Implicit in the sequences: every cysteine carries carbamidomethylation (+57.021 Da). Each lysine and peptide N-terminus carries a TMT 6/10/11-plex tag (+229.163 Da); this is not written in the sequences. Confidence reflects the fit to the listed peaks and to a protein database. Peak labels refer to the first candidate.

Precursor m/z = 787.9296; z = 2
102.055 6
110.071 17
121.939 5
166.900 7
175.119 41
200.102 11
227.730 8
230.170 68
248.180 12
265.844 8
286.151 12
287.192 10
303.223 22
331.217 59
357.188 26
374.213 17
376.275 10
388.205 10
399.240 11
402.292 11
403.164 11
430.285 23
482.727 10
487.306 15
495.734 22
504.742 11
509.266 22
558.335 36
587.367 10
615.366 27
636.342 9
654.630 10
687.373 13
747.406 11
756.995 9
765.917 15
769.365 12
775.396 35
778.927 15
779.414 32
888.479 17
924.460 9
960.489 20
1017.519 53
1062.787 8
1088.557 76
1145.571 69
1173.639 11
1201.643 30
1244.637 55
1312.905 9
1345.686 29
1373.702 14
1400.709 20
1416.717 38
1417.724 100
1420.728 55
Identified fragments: y1 +R = 175.119, y3 +AQ = 374.213, y5 +AI = 558.335, y6 +E = 687.373, y8 +CL = 960.489, y10 +GQ = 1145.571, y11 +V = 1244.637, b1 +T = 331.217, b2 +V = 430.285, b3 +G = 487.306, b4 +Q = 615.366, b5 +C = 775.396, b6 +L = 888.479, b7 +E = 1017.519, b8 +A = 1088.557, b9 +I = 1201.643, y2-NH3 = 286.151, y3-NH3 = 357.188, a1 = 303.223, a2 = 402.292, a4 = 587.367, a9 = 1173.639, precursor-H2O++ = 778.927, precursor-NH3++ = 779.414, internal-AQ = 200.102, internal-CLE = 403.164, imm E = 102.055, intact tag = 230.170
Putative peptide: TVGQCLEAIAQR - 0.99
Theoretical neutral mass: 1573.8449 Da
Matched intensity: 62%
Protein: Medium-chain acyl-CoA ligase ACSF2, mitochondrial (ACSF2, A0ABI8ADC0)
Neutral mass: 1573.845 Da
Order not fixed by the main ion series: A10-Q11

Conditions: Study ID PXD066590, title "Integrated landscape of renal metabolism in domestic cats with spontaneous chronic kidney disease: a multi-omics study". Source species: Felis catus. Experimental condition: material: kidney medulla. Proteins were proteolysed with trypsin. Instrument = Orbitrap Fusion Lumos.